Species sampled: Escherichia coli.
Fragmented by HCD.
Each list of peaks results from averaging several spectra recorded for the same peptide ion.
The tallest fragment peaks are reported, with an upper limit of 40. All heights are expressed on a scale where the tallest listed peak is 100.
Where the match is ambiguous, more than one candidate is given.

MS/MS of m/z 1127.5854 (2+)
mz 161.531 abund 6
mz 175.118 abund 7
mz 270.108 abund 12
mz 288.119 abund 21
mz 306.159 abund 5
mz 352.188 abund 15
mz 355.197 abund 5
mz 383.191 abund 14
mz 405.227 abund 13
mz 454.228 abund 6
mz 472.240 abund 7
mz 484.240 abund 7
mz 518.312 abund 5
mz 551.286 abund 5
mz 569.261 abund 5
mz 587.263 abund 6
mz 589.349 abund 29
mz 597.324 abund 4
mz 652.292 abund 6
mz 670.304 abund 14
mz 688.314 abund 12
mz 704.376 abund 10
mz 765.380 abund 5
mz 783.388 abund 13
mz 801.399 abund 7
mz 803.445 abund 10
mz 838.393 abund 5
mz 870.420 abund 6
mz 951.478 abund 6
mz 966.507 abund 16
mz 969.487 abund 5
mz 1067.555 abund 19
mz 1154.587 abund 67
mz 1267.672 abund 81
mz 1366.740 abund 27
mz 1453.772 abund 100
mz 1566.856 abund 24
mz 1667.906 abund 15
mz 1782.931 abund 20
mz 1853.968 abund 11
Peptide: GETLADTISVISTYVDAIVMR (0.99)
Modifications: none | Backbone bonds with an ion: 18 of 20 | Protein: Aspartate carbamoyltransferase catalytic subunit (pyrB, P0A786) | Residues: 86-106 | Species: Escherichia coli | Order not fixed by the main ion series: G1-T3
What each peak is: 175.118 [y1], 270.108 [b3-H2O], 288.119 [b3], 306.159 [y2], 383.191 [b4-H2O], 405.227 [y3], 454.228 [b5-H2O], 472.240 [b5], 518.312 [y4], 569.261 [b6-H2O], 587.263 [b6], 589.349 [y5], 670.304 [b7-H2O], 688.314 [b7], 704.376 [y6], 783.388 [b8-H2O], 801.399 [b8], 803.445 [y7], 870.420 [b9-H2O], 966.507 [y8], 969.487 [b10-H2O], 1067.555 [y9], 1154.587 [y10], 1267.672 [y11], 1366.740 [y12], 1453.772 [y13], 1566.856 [y14], 1667.906 [y15], 1782.931 [y16], 1853.968 [y17]